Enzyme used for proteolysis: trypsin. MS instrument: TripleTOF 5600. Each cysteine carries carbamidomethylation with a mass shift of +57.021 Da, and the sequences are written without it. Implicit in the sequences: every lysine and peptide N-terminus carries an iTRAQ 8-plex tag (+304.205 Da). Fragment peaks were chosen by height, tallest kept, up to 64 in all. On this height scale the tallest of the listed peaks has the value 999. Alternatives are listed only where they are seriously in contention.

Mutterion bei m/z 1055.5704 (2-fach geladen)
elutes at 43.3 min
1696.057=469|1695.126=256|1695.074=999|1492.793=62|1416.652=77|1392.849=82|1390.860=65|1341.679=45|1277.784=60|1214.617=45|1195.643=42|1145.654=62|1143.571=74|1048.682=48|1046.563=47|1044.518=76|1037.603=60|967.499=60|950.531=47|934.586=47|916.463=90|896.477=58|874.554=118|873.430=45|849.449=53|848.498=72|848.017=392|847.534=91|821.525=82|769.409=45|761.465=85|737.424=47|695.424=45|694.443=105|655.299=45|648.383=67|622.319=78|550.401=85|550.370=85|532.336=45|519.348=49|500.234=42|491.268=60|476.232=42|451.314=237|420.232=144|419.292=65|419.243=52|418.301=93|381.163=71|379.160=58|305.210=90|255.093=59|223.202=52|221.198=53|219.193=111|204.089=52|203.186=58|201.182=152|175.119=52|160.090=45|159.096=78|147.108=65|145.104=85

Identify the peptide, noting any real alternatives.
DAMFFQVASDGWK
Confidence in the match: secure

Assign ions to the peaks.
305.21 (cleaved tag) | 420.23 (b1) | 451.31 (y1) | 491.27 (b2) | 622.32 (b3) | 896.48 (y5) | 916.46 (b5) | 967.50 (y6) | 1044.52 (b6) | 1046.56 (precursor-H2O^2) | 1143.57 (b7) | 1214.62 (b8) | 1341.68 (y9) | 1416.65 (b10)

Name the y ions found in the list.
y1, y5, y6 and y9.

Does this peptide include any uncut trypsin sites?
No site was missed.

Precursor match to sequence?
That is an error of +21.2 ppm, since the calculated m/z is 1055.5480.